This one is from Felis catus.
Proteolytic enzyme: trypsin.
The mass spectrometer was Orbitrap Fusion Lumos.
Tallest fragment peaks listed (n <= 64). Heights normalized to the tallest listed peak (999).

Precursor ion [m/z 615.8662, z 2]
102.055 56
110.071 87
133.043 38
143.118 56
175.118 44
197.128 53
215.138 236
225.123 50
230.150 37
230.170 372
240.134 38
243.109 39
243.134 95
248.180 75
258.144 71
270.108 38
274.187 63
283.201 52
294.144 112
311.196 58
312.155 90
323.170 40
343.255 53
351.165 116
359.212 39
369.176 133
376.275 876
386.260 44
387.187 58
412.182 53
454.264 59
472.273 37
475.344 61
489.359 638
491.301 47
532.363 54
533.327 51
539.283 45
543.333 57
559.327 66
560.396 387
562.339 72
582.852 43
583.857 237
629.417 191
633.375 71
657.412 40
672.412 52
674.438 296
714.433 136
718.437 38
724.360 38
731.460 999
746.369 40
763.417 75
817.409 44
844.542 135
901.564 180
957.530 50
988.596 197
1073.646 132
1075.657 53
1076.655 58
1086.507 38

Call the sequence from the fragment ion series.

The precursor appears at m/z 615.8662 with charge 2+; its neutral mass is 1229.718 Da.

Start at 19.018 (water plus a proton) and follow the y series from the C-terminus:
y1 376.275: +357.257 = K(+229.16)
y2 489.359: +113.084 = L/I
y3 560.396: +71.037 = A
y4 674.438: +114.042 = N
y5 731.460: +57.022 = G
y6 844.542: +113.082 = L/I
y7 901.564: +57.022 = G
y8 988.596: +87.032 = S
What remains between the final y ion and the whole peptide (MH+)? 242.13 = tentatively E + L/I, order unknown

b-ion ladder, read starting at the N-terminus, from a single proton (1.007):
b2 243.134: +242.127 = tentatively E + L/I, order unknown
b4 387.187: +144.053 = tentatively G + S, order unknown

These steps get as far as [242.127 Da]SGLGNALK(tmt), leaving the gaps open. Any L could be I.

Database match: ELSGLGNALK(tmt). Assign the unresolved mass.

EL weighs 242.127, for the gap of 242.127.
Its calculated mass is 1229.718 Da, and the precursor gives 1229.718.

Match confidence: 0.99
Peak labels:
| m/z | ion |
|---|---|
| 376.28 | y1 |
| 489.36 | y2 |
| 560.40 | y3 |
| 674.44 | y4 |
| 731.46 | y5 |
| 844.54 | y6 |
| 901.56 | y7 |
| 988.60 | y8 |
| 243.13 | b2 |
| 387.19 | b4 |
| 657.41 | y4-NH3 |
| 714.43 | y5-NH3 |
| 225.12 | b2-H2O |
| 312.16 | b3-H2O |
| 369.18 | b4-H2O |
| 539.28 | b6-H2O |
| 724.36 | b8-H2O |
| 102.06 | a1 |
| 215.14 | a2 |
| 240.13 | internal LSG-H2O |
| 243.11 | internal GNA |
| 258.14 | internal LSG |
| 230.17 | intact tag |